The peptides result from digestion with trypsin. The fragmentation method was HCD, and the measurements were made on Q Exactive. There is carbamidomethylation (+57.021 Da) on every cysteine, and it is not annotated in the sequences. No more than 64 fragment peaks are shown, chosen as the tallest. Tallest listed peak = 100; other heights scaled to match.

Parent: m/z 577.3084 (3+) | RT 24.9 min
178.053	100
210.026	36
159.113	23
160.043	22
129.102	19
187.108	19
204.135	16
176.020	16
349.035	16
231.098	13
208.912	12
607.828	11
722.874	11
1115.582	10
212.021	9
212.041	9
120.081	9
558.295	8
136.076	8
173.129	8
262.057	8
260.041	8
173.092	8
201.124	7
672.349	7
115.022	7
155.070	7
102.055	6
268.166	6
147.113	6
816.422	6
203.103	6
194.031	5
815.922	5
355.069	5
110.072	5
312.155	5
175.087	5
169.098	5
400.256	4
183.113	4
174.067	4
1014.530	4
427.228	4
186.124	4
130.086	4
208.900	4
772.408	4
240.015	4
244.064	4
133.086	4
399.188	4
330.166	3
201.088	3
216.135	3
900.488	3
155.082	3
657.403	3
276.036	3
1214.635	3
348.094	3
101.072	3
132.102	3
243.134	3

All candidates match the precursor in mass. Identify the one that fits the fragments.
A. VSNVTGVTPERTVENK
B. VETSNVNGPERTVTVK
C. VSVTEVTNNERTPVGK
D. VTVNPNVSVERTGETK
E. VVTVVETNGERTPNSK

It's C: VSVTEVTNNERTPVGK. Ion matches (b and y): 5 for A, 3 for B, 14 for C, 3 for D and 2 for E.

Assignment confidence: 99%
Explained peaks: 159.113 a2, 129.102 y1-H2O, 187.108 b2, 204.135 y2, 607.828 y11++, 722.874 y13++, 1115.582 y10, 558.295 y10++, 672.349 y12++, 102.055 imm(E), 268.166 b3-H2O, 147.113 y1, 816.422 y15++ iso1, 815.922 y15++, 312.155 int. VTE-H2O, 169.098 b2-H2O, 400.256 y4, 1014.530 y9, 186.124 y2-H2O, 130.086 y1-NH3, 772.408 y14++, 330.166 int. VTE, 900.488 y8, 657.403 y6